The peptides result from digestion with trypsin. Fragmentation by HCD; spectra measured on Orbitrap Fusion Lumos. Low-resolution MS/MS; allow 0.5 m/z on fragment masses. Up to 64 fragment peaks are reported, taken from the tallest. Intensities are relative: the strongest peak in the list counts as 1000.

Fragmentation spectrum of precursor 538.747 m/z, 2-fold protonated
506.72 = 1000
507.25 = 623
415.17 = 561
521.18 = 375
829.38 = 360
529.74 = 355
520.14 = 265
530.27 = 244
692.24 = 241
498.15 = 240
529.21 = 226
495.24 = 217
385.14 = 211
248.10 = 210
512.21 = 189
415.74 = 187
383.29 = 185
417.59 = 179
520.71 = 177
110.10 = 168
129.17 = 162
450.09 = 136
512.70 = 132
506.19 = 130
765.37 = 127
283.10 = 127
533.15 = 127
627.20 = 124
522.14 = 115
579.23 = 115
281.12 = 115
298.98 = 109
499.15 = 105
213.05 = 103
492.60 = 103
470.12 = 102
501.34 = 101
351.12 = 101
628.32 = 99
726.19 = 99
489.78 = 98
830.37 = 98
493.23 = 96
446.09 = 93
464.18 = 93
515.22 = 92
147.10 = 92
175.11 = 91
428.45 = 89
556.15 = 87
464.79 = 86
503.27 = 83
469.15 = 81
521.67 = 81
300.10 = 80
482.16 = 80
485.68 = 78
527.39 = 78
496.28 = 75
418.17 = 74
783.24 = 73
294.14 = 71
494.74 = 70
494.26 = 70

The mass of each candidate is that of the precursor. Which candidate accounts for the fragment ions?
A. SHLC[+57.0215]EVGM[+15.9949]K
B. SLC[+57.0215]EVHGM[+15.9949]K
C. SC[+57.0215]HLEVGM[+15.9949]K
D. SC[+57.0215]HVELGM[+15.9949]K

C = SC[+57.0215]HLEVGM[+15.9949]K. For the b and y ions, the match counts are 10 for A, 7 for B, 15 for C and 12 for D.

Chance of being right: 99%
Marked peaks: 147.10 is y1; 294.14 is y2; 351.12 is y3; 450.09 is y4; 579.23 is y5; 692.24 is y6; 829.38 is y7; 415.17 is y7^2; 495.24 is y8^2; 248.10 is b2; 385.14 is b3; 498.15 is b4; 627.20 is b5; 726.19 is b6; 783.24 is b7; 765.37 is b7-H2O; 529.74 is parent-H2O^2; 110.10 is immonium H; 499.15 is b4 M+1; 830.37 is y7 M+1